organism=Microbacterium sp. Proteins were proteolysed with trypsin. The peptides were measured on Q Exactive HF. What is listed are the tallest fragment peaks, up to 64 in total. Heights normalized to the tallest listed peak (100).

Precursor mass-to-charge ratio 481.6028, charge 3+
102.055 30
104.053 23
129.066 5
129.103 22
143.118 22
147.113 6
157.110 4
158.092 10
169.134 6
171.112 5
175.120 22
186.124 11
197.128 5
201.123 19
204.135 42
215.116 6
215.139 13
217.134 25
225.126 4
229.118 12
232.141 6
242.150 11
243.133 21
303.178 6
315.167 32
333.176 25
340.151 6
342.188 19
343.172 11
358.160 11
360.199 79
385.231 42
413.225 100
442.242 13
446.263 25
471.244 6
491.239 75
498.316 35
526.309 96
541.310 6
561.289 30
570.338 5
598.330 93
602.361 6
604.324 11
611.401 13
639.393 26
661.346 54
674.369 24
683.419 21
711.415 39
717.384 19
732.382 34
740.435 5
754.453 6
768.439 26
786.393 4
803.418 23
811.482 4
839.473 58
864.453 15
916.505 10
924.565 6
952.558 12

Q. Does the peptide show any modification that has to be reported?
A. Negative.

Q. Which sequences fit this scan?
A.
#1 RGEVVGIAGLMGAGR (prob. 99%)

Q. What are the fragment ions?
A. 598.33 is b6, 360.20 is y4, 491.24 is y5, 839.47 is b9, 661.35 is y7, 711.42 is b7, 732.38 is y8, 102.06 is Imm-E, 104.05 is Imm-M, 175.12 is y1, 683.42 is a7, 442.24 is b4, 952.56 is b10, 343.17 is b3, 604.32 is y6, 242.15 is int. GIA, 158.09 is y1-NH3, 924.57 is a10, 232.14 is y2, 541.31 is b5, 303.18 is y3, 215.12 is y2-NH3, 570.34 is a6, 811.48 is a9, 157.11 is y1-H2O
Looks chimeric with: RANALLELDIEGK (3+), giving 147.11 is y1, 204.14 is y2, 333.18 is y3, 342.19 is b3, 413.23 is b4, 446.26 is y4, 526.31 is b5, 561.29 is y5, 639.39 is b6, 674.37 is y6, 768.44 is b7, 803.42 is y7, 916.51 is y8